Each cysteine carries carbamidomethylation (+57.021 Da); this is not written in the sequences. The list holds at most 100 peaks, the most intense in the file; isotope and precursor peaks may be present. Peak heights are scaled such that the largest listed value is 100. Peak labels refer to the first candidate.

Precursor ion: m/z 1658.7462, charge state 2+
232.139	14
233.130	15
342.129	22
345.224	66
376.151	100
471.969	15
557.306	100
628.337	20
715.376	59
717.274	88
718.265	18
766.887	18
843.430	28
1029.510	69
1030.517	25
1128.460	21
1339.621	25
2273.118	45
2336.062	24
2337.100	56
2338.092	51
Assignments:
ion	m/z
y2	232.139
internal-DPE	342.129
y3	345.224
internal-PYD	376.151
y5	557.306
y6	628.337
y7	715.376
internal-PYDPED	717.274
y8	843.430
y9	1029.510
y9+i	1030.517
y21	2336.062
Ranked matches: {"YTPYDPEDPGQETNVSM(+15.99)SFIWQSAPDIGR": 0.90}
Mass error: +3.4 ppm
Explained intensity: 70%
Backbone bonds with an ion: 8 of 28
Neutral mass: 3315.478 Da

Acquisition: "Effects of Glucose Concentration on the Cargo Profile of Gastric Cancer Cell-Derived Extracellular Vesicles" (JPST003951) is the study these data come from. The sample originates from Mus musculus. Experimental condition: strain: GAN-KP gastric cancer cells; material: extracellular vesicles from conditioned medium. The proteins underwent trypsin digestion. The instrument used was Q Exactive.